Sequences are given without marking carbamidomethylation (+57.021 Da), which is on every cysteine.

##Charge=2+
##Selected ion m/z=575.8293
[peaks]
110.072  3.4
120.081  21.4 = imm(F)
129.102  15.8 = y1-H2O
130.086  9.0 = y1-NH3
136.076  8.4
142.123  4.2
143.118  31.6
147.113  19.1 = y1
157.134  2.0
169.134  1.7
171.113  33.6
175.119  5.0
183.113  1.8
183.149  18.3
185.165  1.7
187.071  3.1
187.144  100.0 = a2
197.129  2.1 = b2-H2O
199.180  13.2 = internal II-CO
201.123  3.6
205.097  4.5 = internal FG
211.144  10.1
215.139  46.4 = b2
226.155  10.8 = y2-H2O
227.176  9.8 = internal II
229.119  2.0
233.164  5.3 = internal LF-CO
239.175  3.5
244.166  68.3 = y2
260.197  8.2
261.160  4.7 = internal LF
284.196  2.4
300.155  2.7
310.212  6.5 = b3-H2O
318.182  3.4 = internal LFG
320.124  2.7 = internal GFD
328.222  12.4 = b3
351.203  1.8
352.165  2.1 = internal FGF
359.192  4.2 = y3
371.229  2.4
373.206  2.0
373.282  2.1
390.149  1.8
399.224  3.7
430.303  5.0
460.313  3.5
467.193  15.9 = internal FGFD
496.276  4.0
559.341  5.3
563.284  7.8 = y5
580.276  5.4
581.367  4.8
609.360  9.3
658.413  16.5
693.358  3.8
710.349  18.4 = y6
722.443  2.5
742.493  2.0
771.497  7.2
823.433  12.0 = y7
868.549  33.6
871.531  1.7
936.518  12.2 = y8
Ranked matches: {"TIILFGFDPK": 0.99}
Formula: C57H87N11O14; Calculated mass: 1149.6434 Da; Share of listed intensity explained: 62%; Cleavages seen: 7 of 9; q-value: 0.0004; Measured neutral mass: 1149.644 Da; Residues whose order the peaks leave open: T1-I2, G6-F7

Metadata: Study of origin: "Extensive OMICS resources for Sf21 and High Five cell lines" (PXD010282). Organisms in this study: Spodoptera frugiperda and Trichoplusia ni. Sample details: strain: Sf21; material: cells; extract: tryptic peptides, high pH reversed-phase prefractionated; method: MaxQuant Andromeda peak list, HCD FTMS. Digestion was done with trypsin. These are deconvoluted peaks, so an ion of higher charge, the precursor included, can appear at its 1+ m/z.